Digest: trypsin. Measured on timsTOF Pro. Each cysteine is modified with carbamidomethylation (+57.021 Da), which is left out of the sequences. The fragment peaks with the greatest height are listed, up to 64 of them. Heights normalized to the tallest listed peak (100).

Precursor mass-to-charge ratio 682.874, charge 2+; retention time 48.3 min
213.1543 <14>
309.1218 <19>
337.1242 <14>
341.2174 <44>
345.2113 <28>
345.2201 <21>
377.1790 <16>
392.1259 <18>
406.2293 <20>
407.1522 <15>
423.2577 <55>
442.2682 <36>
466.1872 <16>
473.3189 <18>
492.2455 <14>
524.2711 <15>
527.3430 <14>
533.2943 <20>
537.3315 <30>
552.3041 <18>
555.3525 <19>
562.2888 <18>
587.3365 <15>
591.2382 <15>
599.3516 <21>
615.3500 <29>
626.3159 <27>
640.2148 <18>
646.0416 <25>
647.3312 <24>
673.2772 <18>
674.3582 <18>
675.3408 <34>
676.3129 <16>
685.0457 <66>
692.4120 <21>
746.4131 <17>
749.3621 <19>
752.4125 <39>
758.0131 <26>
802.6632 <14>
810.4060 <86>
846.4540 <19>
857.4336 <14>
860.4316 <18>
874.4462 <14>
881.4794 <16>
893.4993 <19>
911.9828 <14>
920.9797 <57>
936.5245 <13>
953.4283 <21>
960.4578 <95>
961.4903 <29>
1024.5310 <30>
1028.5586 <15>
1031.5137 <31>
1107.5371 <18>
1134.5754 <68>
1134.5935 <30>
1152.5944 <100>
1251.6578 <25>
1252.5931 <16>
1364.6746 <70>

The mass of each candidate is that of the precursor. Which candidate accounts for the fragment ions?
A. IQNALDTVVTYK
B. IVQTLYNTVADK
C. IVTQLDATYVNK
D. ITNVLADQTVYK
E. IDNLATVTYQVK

It's B: IVQTLYNTVADK. Per candidate, the matched b and y ions number 1 for A, 9 for B, 5 for C, 1 for D and 1 for E.

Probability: 0.99
Interpreted peaks: 1152.5944 -> y_10+, 810.4060 -> y_7+, 1134.5754 -> y_10-H2O+, 341.2174 -> b_3+, 442.2682 -> b_4+, 537.3315 -> b_5-H2O+, 1024.5310 -> y_9+, 1251.6578 -> y_11+, 647.3312 -> y_6+, 533.2943 -> y_5+, 555.3525 -> b_5+, 674.3582 -> parent-NH3++, 492.2455 -> TLYN internal